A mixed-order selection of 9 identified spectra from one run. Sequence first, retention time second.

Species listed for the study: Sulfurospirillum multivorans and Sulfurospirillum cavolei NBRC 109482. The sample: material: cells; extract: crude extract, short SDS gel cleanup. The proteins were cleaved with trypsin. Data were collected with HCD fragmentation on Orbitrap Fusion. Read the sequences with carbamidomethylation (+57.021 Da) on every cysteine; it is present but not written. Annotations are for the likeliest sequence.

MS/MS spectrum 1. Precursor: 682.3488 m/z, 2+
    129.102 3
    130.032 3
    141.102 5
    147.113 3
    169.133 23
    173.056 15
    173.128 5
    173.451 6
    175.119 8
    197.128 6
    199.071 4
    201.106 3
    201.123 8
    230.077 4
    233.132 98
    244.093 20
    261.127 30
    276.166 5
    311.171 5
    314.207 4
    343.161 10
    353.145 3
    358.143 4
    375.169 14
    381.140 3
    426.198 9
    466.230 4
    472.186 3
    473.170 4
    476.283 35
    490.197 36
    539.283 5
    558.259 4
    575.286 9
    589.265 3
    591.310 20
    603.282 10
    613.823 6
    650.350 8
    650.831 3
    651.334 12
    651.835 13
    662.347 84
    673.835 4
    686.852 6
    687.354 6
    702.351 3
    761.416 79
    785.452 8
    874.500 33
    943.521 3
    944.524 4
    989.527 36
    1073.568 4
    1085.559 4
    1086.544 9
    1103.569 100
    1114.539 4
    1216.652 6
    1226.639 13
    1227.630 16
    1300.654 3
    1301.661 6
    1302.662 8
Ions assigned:
175.12  y1 +R
276.17  y2 +T
476.28  y4 +SL
591.31  y5 +D
662.35  y6 +A
761.42  y7 +V
874.50  y8 +L
989.53  y9 +D
1103.57  y10 +N
1216.65  y11 +I
261.13  b2 +M[Oxidation]I
375.17  b3 +N
490.20  b4 +D
603.28  b5 +L
702.35  b6 +V
1085.56  y10-H2O
1086.54  y10-NH3
197.13  b2-CH4SO
311.17  b3-CH4SO
358.14  b3-NH3
426.20  b4-CH4SO
472.19  b4-H2O
473.17  b4-NH3
539.28  b5-CH4SO
233.13  a2
575.29  a5
650.35  precursor-CH4SO^2
673.84  precursor-NH3^2
173.13  SL-CO internal
201.12  SL internal
230.08  ND internal
343.16  IND internal
Sequence: M[Oxidation]INDLVADSLTR (prob. 0.99)
Recorded at 52.2 min

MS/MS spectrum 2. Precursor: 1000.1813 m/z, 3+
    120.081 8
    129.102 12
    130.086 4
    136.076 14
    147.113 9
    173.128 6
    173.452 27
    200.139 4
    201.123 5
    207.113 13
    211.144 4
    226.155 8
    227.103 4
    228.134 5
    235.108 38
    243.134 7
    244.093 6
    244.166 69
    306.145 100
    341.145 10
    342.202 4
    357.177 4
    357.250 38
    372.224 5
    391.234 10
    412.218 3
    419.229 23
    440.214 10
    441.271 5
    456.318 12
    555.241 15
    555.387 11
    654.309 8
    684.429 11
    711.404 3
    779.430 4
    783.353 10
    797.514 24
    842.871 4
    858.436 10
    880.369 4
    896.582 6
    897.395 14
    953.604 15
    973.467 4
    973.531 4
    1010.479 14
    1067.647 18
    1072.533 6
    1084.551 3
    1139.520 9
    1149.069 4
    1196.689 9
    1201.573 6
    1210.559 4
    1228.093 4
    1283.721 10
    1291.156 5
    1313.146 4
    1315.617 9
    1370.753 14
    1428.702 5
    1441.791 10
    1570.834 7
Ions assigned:
147.11  y1 +K
244.17  y2 +P
357.25  y3 +L
456.32  y4 +V
555.39  y5 +V
684.43  y6 +E
797.51  y7 +L
896.58  y8 +V
953.60  y9 +G
1067.65  y10 +N
1196.69  y11 +E
1283.72  y12 +S
1370.75  y13 +S
1441.79  y14 +A
1570.83  y15 +E
235.11  b2 +SF
306.15  b3 +A
419.23  b4 +L
858.44  b8
973.47  b9 +D
1072.53  b10 +V
1201.57  b11 +E
1315.62  b12 +N
1428.70  b13 +I
129.10  y1-H2O
130.09  y1-NH3
226.16  y2-H2O
207.11  a2
391.23  a4
200.14  NI-CO internal
211.14  LP internal
227.10  PE internal
228.13  NI internal
243.13  IE internal
244.09  EN internal
341.15  PEN internal
342.20  VLE internal
357.18  ENI internal
440.21  PENV internal
441.27  VLEV internal
555.24  PENVD internal
654.31  PENVDV internal
120.08  immonium F
Sequence: SFALPENVDVENIEASSENGVLEVVLPK (prob. 0.99)
Recorded at 97.0 min

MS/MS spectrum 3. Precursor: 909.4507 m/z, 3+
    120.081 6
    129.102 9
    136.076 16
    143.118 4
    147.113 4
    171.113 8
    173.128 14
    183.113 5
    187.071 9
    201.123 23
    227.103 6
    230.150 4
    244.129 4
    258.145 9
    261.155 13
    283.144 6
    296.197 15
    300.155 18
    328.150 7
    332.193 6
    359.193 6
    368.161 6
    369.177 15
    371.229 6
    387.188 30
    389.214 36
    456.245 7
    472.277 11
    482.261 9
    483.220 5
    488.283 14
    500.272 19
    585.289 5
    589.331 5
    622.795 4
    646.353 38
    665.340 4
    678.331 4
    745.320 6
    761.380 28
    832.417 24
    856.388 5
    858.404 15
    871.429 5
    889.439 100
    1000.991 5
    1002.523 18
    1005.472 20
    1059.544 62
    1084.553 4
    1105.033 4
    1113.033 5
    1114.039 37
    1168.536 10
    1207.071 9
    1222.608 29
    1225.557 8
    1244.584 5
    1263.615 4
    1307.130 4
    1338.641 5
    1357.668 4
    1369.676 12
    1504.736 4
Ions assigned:
147.11  y1 +K
261.16  y2 +N
332.19  y3 +A
389.21  y4 +G
488.28  y5 +V
589.33  y6 +T
646.35  y7 +G
761.38  y8 +D
832.42  y9 +A
889.44  y10 +G
1002.52  y11 +L
1059.54  y12 +G
1222.61  y13 +Y
1369.68  y14 +F
1000.99  y19^2
1114.04  y21^2 +PE
1207.07  y23^2 +GE
1263.62  y24^2 +L
1307.13  y25^2 +S
201.12  b2 +IS
371.23  b4 +LG
500.27  b5 +E
1084.55  b10
1244.58  b11 +C
622.80  b11^2
1357.67  b12 +L
1504.74  b13 +F
129.10  y1-H2O
244.13  y2-NH3
871.43  y10-H2O
1105.03  y21-H2O^2
183.11  b2-H2O
296.20  b3-H2O
482.26  b5-H2O
173.13  a2
472.28  a5
143.12  LG-CO internal
171.11  LG internal
187.07  GE internal
227.10  EP internal
230.15  TK internal
258.15  KE internal
300.16  LGE internal
328.15  PET internal
359.19  ETK internal
368.16  FYG internal
387.19  SLGE internal
456.25  PETK internal
585.29  PETKE internal
745.32  PETKEC internal
120.08  immonium F
136.08  immonium Y
Sequence: ISLGEPETKECLFYGLGADGTVGANK (prob. 0.99)
Recorded at 63.2 min

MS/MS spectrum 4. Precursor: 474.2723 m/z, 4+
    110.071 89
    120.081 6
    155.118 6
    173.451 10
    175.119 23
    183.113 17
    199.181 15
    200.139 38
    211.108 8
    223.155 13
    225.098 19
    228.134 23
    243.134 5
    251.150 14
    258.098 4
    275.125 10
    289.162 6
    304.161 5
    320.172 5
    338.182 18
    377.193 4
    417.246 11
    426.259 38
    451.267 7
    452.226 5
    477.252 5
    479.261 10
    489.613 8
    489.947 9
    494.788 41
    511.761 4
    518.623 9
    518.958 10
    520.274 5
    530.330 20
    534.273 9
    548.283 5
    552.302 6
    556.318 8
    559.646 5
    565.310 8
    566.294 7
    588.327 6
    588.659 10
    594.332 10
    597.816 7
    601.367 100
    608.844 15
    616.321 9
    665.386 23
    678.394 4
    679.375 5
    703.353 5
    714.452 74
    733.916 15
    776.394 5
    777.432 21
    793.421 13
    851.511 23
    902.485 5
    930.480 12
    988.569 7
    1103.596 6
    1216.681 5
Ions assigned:
175.12  y1 +R
304.16  y2 +E
417.25  y3 +L
530.33  y4 +L
601.37  y5 +A
714.45  y6 +I
851.51  y7 +H
426.26  y7^2
988.57  y8 +H
494.79  y8^2
1103.60  y9 +D
552.30  y9^2
1216.68  y10 +I
608.84  y10^2
665.39  y11^2 +L
733.92  y12^2 +H
489.61  y12^3
777.43  y13^2 +S
518.62  y13^3
556.32  y14^3 +L
594.33  y15^3 +N
228.13  b2 +IN
565.31  b5 +LSH
678.39  b6 +L
211.11  b2-NH3
548.28  b5-NH3
200.14  a2
223.16  HL-CO internal
225.10  SH internal
243.13  LE internal
251.15  HL internal
275.13  HH internal
320.17  LSH-H2O internal
338.18  LSH internal
451.27  LSHL internal
452.23  NLSH internal
479.26  HLID internal
110.07  immonium H
489.95  y12^3+i
518.96  y13^3+i
Sequence: INLSHLIDHHIALLER (prob. 0.99)
Recorded at 80.0 min

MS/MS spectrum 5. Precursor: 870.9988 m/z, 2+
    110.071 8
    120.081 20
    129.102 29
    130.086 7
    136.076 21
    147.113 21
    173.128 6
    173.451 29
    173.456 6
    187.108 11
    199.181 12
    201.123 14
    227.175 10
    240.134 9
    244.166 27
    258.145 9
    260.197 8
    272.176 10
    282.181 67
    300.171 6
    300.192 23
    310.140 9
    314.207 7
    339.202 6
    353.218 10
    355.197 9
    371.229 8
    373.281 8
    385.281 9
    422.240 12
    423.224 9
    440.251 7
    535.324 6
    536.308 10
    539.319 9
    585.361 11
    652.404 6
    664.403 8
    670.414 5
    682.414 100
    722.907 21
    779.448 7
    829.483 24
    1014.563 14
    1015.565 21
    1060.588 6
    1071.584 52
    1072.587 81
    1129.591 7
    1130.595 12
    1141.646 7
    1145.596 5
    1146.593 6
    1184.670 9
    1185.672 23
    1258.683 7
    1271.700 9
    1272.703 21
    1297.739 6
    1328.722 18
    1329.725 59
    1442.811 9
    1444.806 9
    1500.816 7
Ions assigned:
147.11  y1 +K
260.20  y2 +I
373.28  y3 +L
585.36  y5 +PD
682.41  y6 +P
829.48  y7 +F
1014.56  y9 +GQ
1071.58  y10 +G
1184.67  y11 +L
1271.70  y12 +S
1328.72  y13 +G
187.11  b2 +VS
300.19  b3 +L
670.41  b7
129.10  y1-H2O
130.09  y1-NH3
664.40  y6-H2O
282.18  b3-H2O
539.32  b6-H2O
652.40  b7-H2O
173.13  SL-CO internal
199.18  LL-CO internal
201.12  SL internal
227.18  LL internal
240.13  LGS-H2O internal
258.15  LGS internal
310.14  PPD internal
314.21  SLL internal
371.23  SLLG internal
423.22  PPDL internal
536.31  PPDLI internal
120.08  immonium F
Sequence: VSLLGSLGGQFPPDLIK (prob. 0.99)
Recorded at 81.0 min

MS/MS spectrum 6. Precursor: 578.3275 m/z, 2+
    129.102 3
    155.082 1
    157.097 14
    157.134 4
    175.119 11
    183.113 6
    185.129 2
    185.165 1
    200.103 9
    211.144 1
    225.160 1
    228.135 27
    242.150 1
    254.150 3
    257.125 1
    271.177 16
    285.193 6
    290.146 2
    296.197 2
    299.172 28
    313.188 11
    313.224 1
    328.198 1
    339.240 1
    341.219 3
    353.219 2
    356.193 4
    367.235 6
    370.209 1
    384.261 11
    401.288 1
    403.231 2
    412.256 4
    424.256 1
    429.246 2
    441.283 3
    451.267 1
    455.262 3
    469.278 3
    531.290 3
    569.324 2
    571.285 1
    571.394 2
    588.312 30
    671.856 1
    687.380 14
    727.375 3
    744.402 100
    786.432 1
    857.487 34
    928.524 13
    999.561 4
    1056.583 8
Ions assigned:
175.12  y1 +R
290.15  y2 +D
403.23  y3 +L
531.29  y4 +Q
588.31  y5 +G
687.38  y6 +V
744.40  y7 +G
857.49  y8 +I
429.25  y8^2
928.52  y9 +A
999.56  y10 +A
1056.58  y11 +G
157.10  b2 +VG
228.14  b3 +A
299.17  b4 +A
412.26  b5 +I
469.28  b6 +G
571.29  y5-NH3
727.38  y7-NH3
451.27  b6-H2O
129.10  a2
271.18  a4
384.26  a5
441.28  a6
569.32  precursor-H2O^2
157.13  AI-CO internal
185.13  AI internal
200.10  GAA internal
242.15  QL internal
313.19  GAAI internal
341.22  AIGV internal
Sequence: VGAAIGVGQLDR (prob. 0.99)
Recorded at 39.8 min

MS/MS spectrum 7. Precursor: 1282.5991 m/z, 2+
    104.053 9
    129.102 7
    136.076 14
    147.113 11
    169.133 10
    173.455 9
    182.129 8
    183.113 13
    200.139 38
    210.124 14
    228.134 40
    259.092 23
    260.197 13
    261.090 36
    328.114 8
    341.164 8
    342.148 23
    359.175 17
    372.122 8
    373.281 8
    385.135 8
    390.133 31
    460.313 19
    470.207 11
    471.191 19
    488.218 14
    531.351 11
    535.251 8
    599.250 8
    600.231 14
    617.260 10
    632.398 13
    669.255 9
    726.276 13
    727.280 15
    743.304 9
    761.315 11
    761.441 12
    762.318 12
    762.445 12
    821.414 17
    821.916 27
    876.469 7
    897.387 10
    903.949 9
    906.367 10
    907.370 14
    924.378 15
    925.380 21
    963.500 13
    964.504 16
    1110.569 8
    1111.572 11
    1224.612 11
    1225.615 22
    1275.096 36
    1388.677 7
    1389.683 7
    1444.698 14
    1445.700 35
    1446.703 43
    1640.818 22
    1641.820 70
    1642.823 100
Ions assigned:
147.11  y1 +K
260.20  y2 +L
373.28  y3 +L
460.31  y4 +S
531.35  y5 +A
632.40  y6 +T
761.44  y7 +E
876.47  y8 +D
963.50  y9 +S
1110.57  y10 +F
1224.61  y11 +N
1444.70  y13 +GY
1640.82  y15 +PV
228.13  b2 +QV
359.18  b3 +M
488.22  b4 +E
617.26  b5 +E
761.32  b7 +SG
924.38  b8 +Y
129.10  y1-H2O
210.12  b2-H2O
341.16  b3-H2O
342.15  b3-NH3
470.21  b4-H2O
471.19  b4-NH3
599.25  b5-H2O
600.23  b5-NH3
743.30  b7-H2O
906.37  b8-H2O
200.14  a2
372.12  MEE-H2O internal
390.13  MEE internal
104.05  immonium M
136.08  immonium Y
964.50  y9+i
Sequence: QVMEESGYPVGYNFSDETASLLK (prob. 0.99)
Recorded at 71.6 min

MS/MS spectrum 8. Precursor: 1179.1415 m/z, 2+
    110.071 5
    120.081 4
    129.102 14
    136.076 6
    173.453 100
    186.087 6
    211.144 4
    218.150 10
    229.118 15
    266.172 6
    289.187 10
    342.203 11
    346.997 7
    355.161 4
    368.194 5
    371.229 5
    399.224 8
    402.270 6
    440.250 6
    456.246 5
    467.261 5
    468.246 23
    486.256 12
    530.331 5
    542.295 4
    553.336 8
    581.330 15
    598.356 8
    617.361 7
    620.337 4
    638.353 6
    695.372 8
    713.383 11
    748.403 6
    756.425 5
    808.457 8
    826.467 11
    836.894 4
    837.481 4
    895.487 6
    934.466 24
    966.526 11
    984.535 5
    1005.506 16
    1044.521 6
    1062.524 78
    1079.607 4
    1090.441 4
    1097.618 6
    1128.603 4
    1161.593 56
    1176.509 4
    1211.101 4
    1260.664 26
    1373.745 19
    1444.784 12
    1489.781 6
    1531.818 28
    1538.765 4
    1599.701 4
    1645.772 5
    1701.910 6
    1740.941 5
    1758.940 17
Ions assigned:
218.15  y2 +AK
289.19  y3 +A
402.27  y4 +L
530.33  y5 +Q
617.36  y6 +S
748.40  y7 +M
934.47  y9 +GE
1005.51  y10 +A
1062.52  y11 +G
1161.59  y12 +V
1260.66  y13 +V
1373.75  y14 +L
1444.78  y15 +A
1531.82  y16 +S
1701.91  y18 +GL
1758.94  y19 +G
229.12  b2 +DL
342.20  b3 +L
399.22  b4 +G
486.26  b5 +S
713.38  b8 +IGG
826.47  b9 +L
984.54  b11 +SA
1097.62  b12 +L
129.10  y1-H2O
1044.52  y11-H2O
468.25  b5-H2O
581.33  b6-H2O
638.35  b7-H2O
695.37  b8-H2O
808.46  b9-H2O
895.49  b10-H2O
966.53  b11-H2O
1079.61  b12-H2O
371.23  a4
186.09  GAG internal
Sequence: DLLGSIGGLSALVVGAGEMSQLAAK (prob. 0.99)
Recorded at 108.4 min

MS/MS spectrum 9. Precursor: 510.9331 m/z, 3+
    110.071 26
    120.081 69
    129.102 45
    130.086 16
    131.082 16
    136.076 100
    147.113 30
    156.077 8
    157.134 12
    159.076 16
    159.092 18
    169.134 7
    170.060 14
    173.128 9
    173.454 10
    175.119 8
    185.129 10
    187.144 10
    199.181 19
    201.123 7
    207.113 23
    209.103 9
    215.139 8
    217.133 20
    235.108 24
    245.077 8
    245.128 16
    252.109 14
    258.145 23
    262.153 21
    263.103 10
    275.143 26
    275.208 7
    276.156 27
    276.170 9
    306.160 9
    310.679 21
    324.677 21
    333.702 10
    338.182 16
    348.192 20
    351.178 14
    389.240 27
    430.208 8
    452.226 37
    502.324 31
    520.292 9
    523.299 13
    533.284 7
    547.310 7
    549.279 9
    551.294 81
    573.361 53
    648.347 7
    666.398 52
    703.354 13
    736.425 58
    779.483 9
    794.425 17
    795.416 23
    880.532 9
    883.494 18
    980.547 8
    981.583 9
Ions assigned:
147.11  y1 +K
275.21  y2 +K
666.40  y5 +PFF
333.70  y5^2
779.48  y6 +L
880.53  y7 +T
981.58  y8 +T
159.08  b2 +AS
129.10  y1-H2O
130.09  y1-NH3
131.08  a2
120.08  immonium F
Sequence: ASFDETTLPFFKK (prob. 0.99)
Probable co-eluting peptide: TVHNVPFYALIEK [z=3] - b2 201.12, y2 276.16, b3 338.18, y3 389.24, b4 452.23, y4 502.32, b5 551.29, y5 573.36, b6 648.35, y6 736.43, b7 795.42, y7 883.49, y8 980.55
Recorded at 58.5 min